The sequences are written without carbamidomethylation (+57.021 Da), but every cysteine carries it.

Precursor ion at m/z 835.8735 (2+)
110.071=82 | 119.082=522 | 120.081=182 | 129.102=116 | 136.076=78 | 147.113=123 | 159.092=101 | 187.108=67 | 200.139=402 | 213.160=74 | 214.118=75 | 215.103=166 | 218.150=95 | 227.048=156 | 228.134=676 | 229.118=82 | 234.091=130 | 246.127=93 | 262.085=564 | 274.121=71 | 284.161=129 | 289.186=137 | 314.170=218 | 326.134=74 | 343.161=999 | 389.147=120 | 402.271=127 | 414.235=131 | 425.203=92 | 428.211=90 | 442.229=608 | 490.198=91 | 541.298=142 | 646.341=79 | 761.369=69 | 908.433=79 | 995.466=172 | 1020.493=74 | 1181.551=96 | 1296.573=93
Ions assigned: y1 +K 147.113, y2 +A 218.150, y3 +A 289.186, y4 +L 402.271, y6 +ED 646.341, y7 +D 761.369, y8 +F 908.433, y9 +S 995.466, y10 +W 1181.551, y11 +D 1296.573, b2 +TC 262.085, b4 +LD 490.198, y1-H2O 129.102, y2-H2O 200.139, a2 234.091, internal CLD 389.147, immonium F 120.081, immonium W 159.092
Matches: {"TCLDWSFDEDLAAK": "99%"}
Chemical formula: C73H107N17O26S
Error: +1.8 ppm
Matched intensity: 37%
Bonds covered: 11 of 13
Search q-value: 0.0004
Source protein: E3 ubiquitin-protein ligase (LOC118271145, A0A9R0EW96)
Position in protein: 77-90
Precursor neutral mass: 1669.732 Da
Residues whose order the peaks leave open: T1-C2, E9-D10

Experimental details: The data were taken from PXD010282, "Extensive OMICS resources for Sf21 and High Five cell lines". Species in the dataset: Spodoptera frugiperda and Trichoplusia ni. The sample: strain: Sf21; material: cells; extract: tryptic peptides, high pH reversed-phase prefractionated; method: MaxQuant Andromeda peak list, HCD FTMS. The digesting enzyme was trypsin. The software merged each recognised isotope cluster into one peak at charge 1.